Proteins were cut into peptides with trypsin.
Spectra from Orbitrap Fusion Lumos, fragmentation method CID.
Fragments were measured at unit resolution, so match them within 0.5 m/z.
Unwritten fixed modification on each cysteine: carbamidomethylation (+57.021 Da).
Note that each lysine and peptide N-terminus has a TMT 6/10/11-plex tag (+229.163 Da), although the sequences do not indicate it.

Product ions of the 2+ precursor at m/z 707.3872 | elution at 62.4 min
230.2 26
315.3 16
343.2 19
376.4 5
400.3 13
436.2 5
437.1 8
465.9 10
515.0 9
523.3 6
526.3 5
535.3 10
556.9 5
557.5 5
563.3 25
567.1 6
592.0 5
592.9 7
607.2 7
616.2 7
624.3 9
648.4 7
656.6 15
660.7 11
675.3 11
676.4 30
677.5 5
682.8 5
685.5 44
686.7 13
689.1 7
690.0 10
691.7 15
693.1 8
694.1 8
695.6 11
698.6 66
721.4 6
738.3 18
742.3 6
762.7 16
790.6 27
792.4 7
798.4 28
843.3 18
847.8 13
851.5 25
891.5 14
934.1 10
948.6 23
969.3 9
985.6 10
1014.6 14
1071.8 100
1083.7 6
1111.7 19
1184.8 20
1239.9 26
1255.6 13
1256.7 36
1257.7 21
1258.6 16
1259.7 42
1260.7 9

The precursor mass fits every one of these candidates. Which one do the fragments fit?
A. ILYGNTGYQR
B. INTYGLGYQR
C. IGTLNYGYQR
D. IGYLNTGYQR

Answer: D

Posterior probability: 99%
Identified fragments: 523.3 is y4, 624.3 is y5, 738.3 is y6, 851.5 is y7, 1014.6 is y8, 1071.8 is y9, 343.2 is b1, 400.3 is b2, 563.3 is b3, 676.4 is b4, 790.6 is b5, 891.5 is b6, 948.6 is b7, 1111.7 is b8, 1239.9 is b9, 607.2 is y5-NH3, 721.4 is y6-NH3, 315.3 is a1, 535.3 is a3, 648.4 is a4, 1083.7 is a8, 698.6 is precursor-H2O 2+, 677.5 is b4 isotope